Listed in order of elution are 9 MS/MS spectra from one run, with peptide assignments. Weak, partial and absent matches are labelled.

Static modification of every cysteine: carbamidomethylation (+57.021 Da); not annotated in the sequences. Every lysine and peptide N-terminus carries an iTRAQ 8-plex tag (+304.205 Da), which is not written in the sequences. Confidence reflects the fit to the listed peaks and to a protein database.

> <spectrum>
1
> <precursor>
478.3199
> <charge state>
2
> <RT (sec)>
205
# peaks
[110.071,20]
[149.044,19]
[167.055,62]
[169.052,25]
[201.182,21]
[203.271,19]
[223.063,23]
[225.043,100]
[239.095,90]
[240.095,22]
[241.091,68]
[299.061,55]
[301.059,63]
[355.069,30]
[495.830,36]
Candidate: no reliable match
Precursor neutral mass: 954.625 Da

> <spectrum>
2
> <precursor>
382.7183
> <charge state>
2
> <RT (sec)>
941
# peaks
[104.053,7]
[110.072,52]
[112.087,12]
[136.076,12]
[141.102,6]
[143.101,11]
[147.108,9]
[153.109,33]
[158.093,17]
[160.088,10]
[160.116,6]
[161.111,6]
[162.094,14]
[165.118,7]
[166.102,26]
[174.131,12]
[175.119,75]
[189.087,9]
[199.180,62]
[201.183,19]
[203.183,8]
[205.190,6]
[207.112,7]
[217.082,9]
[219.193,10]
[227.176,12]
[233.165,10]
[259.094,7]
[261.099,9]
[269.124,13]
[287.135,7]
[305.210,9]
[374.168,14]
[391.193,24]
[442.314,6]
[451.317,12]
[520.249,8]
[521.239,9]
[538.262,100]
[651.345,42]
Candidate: no peptide assigned
Precursor neutral mass: 763.422 Da

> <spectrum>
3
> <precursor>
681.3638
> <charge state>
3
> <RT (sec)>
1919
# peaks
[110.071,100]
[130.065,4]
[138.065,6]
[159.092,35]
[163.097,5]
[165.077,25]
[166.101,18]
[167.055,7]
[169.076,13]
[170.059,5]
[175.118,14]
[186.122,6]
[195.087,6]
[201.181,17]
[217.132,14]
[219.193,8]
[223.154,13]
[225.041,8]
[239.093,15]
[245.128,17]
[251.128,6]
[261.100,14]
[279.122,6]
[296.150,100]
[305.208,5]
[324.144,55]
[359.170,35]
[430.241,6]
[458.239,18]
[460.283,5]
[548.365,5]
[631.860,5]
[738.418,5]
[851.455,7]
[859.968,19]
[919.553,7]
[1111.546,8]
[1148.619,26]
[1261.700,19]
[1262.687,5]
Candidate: not identified
Precursor neutral mass: 2041.070 Da

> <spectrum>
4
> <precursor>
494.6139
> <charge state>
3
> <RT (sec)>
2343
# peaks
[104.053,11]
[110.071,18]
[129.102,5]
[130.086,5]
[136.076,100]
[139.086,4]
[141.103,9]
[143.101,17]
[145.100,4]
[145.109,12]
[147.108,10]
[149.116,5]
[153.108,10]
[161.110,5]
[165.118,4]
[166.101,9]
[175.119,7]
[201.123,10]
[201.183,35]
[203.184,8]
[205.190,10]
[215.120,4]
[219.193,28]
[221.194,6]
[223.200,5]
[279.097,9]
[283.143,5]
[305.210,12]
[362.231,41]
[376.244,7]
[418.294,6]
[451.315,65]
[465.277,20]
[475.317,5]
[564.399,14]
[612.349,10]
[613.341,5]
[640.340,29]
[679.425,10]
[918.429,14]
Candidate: unidentified
Precursor neutral mass: 1480.820 Da

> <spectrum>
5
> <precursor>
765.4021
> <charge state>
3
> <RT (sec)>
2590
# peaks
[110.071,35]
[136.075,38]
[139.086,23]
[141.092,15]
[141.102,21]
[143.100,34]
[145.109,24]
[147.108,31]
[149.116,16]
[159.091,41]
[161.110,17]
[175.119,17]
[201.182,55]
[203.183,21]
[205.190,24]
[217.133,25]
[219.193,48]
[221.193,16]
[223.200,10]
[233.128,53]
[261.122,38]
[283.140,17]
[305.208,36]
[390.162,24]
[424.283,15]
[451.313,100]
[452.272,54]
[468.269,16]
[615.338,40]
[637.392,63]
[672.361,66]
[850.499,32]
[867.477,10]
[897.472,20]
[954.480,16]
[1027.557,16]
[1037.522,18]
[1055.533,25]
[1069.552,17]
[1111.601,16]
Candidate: FYGPQGTPYEGGVWK
Confidence in the match: 95%
Next best: none close
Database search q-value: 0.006
Precursor neutral mass: 2293.184 Da
Stretches of unproven order: P4-Q5, P8-E10, G11-V13
Fragment assignments: imm Y at 136.075, imm W at 159.091, whole tag at 305.208, internal PYE at 390.162, a1 at 424.283, y1 at 451.313, b1 at 452.272, b2 at 615.338, y2 at 637.392, b3 at 672.361, y5 at 850.499, b5 at 897.472, b6 at 954.480, b7-H2O at 1037.522, b7 at 1055.533

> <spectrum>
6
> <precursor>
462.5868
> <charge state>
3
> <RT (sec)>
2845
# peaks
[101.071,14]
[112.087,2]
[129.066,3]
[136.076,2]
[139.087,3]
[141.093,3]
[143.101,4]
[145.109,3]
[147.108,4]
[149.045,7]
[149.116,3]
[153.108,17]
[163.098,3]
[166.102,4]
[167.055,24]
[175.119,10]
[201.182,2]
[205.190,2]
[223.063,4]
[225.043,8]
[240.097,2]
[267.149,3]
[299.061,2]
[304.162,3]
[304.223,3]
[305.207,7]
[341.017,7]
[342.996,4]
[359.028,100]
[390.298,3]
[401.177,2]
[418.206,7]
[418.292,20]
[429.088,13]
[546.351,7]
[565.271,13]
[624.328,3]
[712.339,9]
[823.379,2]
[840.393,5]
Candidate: LQQFFNER
Confidence in the match: 99%
Next best: none close
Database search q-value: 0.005
Precursor neutral mass: 1384.739 Da
Stretches of unproven order: none
Fragment assignments: imm Q at 101.071, imm R-NH3 at 112.087, y1 at 175.119, y2 at 304.162, a1 at 390.298, y3-NH3 at 401.177, y3 at 418.206, b1 at 418.292, b2 at 546.351, y4 at 565.271, y5 at 712.339, y6-NH3 at 823.379, y6 at 840.393

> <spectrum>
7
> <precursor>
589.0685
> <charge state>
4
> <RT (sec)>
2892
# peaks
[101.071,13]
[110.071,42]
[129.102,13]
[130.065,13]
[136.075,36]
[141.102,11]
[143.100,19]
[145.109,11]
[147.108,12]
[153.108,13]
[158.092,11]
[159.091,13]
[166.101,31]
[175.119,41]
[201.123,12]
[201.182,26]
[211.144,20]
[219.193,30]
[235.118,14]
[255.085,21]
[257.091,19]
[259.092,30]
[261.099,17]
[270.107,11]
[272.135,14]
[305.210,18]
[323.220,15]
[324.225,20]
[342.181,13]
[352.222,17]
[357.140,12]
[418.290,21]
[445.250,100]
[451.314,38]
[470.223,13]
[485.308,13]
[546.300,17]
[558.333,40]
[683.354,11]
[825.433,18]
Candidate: no reliable match
Precursor neutral mass: 2352.245 Da

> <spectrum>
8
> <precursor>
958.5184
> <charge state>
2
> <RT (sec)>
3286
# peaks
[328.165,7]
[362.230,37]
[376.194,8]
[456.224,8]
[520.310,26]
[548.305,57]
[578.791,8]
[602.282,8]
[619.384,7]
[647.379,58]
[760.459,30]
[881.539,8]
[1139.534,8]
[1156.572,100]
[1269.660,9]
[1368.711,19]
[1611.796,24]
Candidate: no confident match
Precursor neutral mass: 1915.022 Da

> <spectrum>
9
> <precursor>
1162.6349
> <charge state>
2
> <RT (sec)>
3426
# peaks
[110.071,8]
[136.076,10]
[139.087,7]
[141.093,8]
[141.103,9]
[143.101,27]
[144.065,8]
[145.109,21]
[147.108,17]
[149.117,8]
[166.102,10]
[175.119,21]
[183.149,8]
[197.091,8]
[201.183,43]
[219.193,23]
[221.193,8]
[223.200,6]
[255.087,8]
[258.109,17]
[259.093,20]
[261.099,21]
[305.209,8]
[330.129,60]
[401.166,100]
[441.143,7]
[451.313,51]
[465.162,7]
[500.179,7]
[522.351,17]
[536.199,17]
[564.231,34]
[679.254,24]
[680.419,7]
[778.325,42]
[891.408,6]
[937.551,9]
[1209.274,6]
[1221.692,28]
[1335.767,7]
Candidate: not identified
Precursor neutral mass: 2323.255 Da

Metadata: Protease used: trypsin. Instrument for these spectra: Q Exactive.